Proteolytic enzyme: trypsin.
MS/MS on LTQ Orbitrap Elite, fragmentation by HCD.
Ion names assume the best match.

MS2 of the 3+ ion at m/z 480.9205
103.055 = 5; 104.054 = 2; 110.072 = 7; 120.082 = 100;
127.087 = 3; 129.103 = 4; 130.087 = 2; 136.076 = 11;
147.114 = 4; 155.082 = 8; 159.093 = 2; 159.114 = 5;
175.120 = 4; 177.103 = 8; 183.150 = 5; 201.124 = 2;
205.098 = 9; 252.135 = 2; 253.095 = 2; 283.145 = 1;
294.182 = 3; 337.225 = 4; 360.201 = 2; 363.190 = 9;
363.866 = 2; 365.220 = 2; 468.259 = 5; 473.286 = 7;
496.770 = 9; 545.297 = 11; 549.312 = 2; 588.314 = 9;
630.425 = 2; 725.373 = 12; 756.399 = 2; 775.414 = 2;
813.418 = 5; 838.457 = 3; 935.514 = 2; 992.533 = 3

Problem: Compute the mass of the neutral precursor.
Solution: 1439.740 Da, where the mass equals 3 times (m/z − 1.00728).

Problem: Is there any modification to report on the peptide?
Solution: None to report.

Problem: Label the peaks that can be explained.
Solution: imm. H 110.07, imm. F 120.08, int. PG-CO 127.09, int. PG 155.08, y1 175.12, a2 177.10, b2 205.10, int. PGP 252.14, int. HD 253.10, y3 360.20, y6^2 363.19, y10^3 363.87, int. PGPI 365.22, y8^2 468.26, y4 473.29, y9^2 496.77, y10^2 545.30, y5 588.31, y6 725.37, y7 838.46, y8 935.51, y9 992.53

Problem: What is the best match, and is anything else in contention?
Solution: {"FGFPGPIHDLANR": 0.99}